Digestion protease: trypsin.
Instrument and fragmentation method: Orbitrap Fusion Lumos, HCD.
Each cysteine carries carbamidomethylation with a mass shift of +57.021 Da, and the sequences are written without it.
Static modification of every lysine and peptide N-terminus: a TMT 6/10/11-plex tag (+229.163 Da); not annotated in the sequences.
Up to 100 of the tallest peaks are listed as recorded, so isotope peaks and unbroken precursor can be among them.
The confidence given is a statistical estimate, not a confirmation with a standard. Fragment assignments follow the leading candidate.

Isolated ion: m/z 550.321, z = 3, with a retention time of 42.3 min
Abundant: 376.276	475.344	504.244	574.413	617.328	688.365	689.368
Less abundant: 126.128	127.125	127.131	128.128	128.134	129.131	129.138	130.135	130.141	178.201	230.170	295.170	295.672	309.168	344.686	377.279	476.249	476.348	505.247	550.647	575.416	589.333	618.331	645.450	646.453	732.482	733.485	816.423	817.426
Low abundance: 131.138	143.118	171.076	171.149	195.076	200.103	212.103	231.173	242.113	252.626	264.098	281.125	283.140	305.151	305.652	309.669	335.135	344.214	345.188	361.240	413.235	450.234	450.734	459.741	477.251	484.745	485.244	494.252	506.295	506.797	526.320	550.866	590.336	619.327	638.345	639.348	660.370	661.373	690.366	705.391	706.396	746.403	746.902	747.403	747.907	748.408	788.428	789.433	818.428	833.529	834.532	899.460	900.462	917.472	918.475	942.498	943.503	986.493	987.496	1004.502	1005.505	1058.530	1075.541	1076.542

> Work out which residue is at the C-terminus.
It is lysine (K).

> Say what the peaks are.
reporter ion (126.128); reporter ion (127.125); reporter ion (127.131); reporter ion (128.128); reporter ion (128.134); reporter ion (129.131); reporter ion (129.138); reporter ion (130.135); reporter ion (130.141); reporter ion (131.138); internal-AQ (200.103); whole tag (230.170); whole tag+i (231.173); b1 (344.214); y1 (376.276); y1+i (377.279); y2 (475.344); a2 (476.249); y2+i (476.348); a2+i (477.251); b2 (504.244); b2+i (505.247); y3 (574.413); y3+i (575.416); a3 (589.333); a3+i (590.336); b3 (617.328); b3+i (618.331); y4 (645.450); y4+i (646.453); a4 (660.370); a4+i (661.373); b4 (688.365); b4+i (689.368); b4+2i (690.366); y5 (732.482); y5+i (733.485); a5 (788.428); b5 (816.423); b5+i (817.426); b5+2i (818.428); y6 (833.529); b6-18 (899.460); b6 (917.472); b6+i (918.475); b7-18 (986.493); b7 (1004.502); b8 (1075.541)

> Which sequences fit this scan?
NCIAQTSAVVK
Match confidence: secure
Alternatives: none close

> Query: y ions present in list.
y1, y2, y3, y4, y5 and y6.